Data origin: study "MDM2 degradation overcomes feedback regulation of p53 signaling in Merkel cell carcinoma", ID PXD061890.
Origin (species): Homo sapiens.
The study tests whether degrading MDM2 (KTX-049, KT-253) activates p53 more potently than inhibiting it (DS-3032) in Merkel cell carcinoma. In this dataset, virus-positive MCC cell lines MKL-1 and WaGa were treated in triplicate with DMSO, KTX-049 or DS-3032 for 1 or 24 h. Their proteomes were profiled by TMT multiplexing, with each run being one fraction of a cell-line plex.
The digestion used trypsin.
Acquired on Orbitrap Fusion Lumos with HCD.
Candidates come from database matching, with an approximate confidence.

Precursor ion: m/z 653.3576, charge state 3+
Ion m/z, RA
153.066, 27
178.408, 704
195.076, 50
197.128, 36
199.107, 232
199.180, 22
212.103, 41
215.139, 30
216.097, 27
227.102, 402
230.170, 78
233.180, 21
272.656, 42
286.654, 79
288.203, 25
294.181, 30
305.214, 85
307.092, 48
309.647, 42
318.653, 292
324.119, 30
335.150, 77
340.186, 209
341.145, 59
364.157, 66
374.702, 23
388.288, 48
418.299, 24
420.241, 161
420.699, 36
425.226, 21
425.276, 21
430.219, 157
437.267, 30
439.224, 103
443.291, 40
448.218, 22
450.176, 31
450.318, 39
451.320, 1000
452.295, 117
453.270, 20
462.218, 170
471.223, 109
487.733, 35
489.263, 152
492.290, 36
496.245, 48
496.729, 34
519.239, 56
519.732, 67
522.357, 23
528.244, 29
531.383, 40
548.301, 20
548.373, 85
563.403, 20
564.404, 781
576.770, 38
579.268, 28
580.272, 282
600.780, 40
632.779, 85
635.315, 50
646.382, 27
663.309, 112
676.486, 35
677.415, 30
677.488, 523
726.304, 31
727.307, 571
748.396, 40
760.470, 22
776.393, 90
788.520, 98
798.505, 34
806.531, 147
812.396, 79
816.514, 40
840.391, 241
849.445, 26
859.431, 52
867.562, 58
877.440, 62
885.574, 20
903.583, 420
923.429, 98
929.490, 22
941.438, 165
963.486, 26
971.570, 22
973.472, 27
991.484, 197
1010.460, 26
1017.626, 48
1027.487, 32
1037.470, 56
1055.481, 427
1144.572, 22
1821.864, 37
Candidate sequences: {"[TMTpro]-DC[Carbamidomethyl]M[Oxidation]LTNPELLK[TMTpro]": "99%"}
Mass error: +0.0 ppm; Explained intensity: 64%; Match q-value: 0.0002; Protein match: Gamma-tubulin complex component 2 (TUBGCP2, Q9BSJ2); Neutral mass: 1957.051 Da
Ions assigned:
- 197.13: internal LT-H2O
- 199.11: internal PE-CO
- 212.10: internal NP
- 215.14: internal LT
- 216.10: internal TN
- 227.10: internal PE
- 305.21: cleaved tag
- 340.19: internal PEL
- 341.15: internal NPE
- 420.24: b1
- 443.29: y5-H2O++
- 451.32: y1
- 452.30: y5++
- 453.27: internal PELL
- 564.40: y2
- 580.27: b2
- 663.31: b3-CH4SO
- 677.49: y3
- 727.31: b3
- 776.39: b4-CH4SO
- 788.52: y4-H2O
- 806.53: y4
- 812.40: a4
- 840.39: b4
- 877.44: b5-CH4SO
- 885.57: y5-H2O
- 903.58: y5
- 923.43: b5-H2O
- 941.44: b5
- 991.48: b6-CH4SO
- 1017.63: y6
- 1027.49: a6
- 1037.47: b6-H2O
- 1055.48: b6